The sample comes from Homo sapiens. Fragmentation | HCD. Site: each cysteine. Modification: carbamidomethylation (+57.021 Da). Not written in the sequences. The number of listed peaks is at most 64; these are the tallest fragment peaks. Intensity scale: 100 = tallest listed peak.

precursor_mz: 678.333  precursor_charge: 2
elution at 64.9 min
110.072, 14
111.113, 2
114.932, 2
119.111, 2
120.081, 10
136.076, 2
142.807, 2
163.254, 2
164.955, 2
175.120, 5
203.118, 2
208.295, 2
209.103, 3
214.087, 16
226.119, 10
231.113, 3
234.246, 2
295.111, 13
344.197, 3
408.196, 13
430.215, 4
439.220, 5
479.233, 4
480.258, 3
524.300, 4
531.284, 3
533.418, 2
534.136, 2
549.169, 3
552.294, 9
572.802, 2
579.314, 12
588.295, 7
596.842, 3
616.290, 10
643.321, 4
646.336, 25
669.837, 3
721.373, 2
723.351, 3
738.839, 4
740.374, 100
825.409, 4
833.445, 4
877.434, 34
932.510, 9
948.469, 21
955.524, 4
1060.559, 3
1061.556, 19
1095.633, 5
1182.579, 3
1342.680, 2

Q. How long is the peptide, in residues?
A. Peptide length = 11 residues.

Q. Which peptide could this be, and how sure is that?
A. FM(+15.99)LAHPYGFTR, confident, 99%

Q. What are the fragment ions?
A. 740.374 y6, 877.434 y7, 646.336 p-64(2+), 948.469 y8, 1061.556 y9, 110.072 imm(H), 295.111 b2, 408.196 b3, 120.081 imm(F), 616.290 b5, 552.294 b5-64, 588.295 a5, 175.120 y1, 439.220 y7(2+), 430.215 y7-18(2+), 479.233 b4, 643.321 y5, 480.258 y4, 344.197 b3-64, 531.284 y9(2+), 231.113 b2-64, 723.351 y6-17, 209.103 internal AH, 136.076 imm(Y)

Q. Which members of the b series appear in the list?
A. b2, b3, b4 and b5.

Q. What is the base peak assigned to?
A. The annotation at m/z 740.374 is y6, which stands for the last 6 residues (PYGFTR), charge 1+.

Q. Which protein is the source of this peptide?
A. Pancreatic alpha-amylase (AMY2A, P04746), residues 342 to 352; number of other genes with the same peptide: 4.

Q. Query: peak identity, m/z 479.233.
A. m/z 479.233 corresponds to b4, i.e. the first 4 residues (FMLA), charge 1+.